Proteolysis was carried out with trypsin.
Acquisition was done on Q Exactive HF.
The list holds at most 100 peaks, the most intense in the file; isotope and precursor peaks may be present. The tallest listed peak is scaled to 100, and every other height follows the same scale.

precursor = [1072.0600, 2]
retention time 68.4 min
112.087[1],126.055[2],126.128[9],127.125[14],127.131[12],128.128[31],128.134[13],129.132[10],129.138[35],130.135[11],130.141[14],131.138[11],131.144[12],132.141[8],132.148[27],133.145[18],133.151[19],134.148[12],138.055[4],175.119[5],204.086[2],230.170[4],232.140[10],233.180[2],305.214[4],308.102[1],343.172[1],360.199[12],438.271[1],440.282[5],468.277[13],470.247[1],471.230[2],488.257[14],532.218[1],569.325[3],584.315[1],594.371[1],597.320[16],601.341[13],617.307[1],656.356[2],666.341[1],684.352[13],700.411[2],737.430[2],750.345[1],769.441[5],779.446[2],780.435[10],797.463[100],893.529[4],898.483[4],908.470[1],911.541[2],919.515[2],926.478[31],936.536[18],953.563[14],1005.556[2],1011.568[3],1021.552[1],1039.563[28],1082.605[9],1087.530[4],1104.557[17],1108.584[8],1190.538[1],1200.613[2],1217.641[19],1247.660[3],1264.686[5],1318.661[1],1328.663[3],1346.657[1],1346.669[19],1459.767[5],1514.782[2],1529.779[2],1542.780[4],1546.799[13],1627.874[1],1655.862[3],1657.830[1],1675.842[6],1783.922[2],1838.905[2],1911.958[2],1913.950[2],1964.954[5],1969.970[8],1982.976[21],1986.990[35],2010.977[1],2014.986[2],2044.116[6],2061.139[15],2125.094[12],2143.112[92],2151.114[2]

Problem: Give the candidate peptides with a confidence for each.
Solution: (tmtpro)-YESLELC(triox)RPVLQQGR (confidence 0.90)

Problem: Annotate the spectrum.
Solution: imm. R-NH3 112.087; reporter ion 126.128; reporter ion 127.125; reporter ion 127.131; reporter ion 128.128; reporter ion 128.134; reporter ion 129.132; reporter ion 129.138; reporter ion 130.135; reporter ion 130.141; reporter ion 131.138; reporter ion 131.144; reporter ion 132.141; reporter ion 132.148; reporter ion 133.145; reporter ion 133.151; reporter ion 134.148; y1 175.119; y2 232.140; tag ion 305.214; int. C(triox)R 308.102; y3-NH3 343.172; y3 360.199; int. PVLQ 438.271; a1 440.282; b1 468.277; y4-H2O 470.247; y4-NH3 471.230; y4 488.257; a2 569.325; y5-NH3 584.315; b2 597.320; y5 601.341; a3 656.356; b3-H2O 666.341; b3 684.352; y6 700.411; y7-NH3 780.435; y7 797.463; a5 898.483; b5-H2O 908.470; b5 926.478; y8-NH3 936.536; y8 953.563; a6 1011.568; b6-H2O 1021.552; b6 1039.563; y9-NH3 1087.530; y9 1104.557; y10-NH3 1200.613; y10 1217.641; a8 1318.661; b8 1346.657; y12 1459.767; a10 1514.782; y13-NH3 1529.779; b10 1542.780; y13 1546.799; a11 1627.874; b11 1655.862; y14-H2O 1657.830; y14 1675.842; b12 1783.922; p 2143.112

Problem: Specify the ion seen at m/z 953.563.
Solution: The signal at m/z 953.563 is annotated y8: the last 8 residues (RPVLQQGR), charge 1+.

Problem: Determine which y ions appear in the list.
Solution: y1, y2, y3, y4, y5, y6, y7, y8, y9, y10, y12, y13 and y14.

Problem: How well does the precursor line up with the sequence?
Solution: Error -0.4 ppm vs. calculated m/z 1072.0605.

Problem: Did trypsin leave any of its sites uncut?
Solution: None present.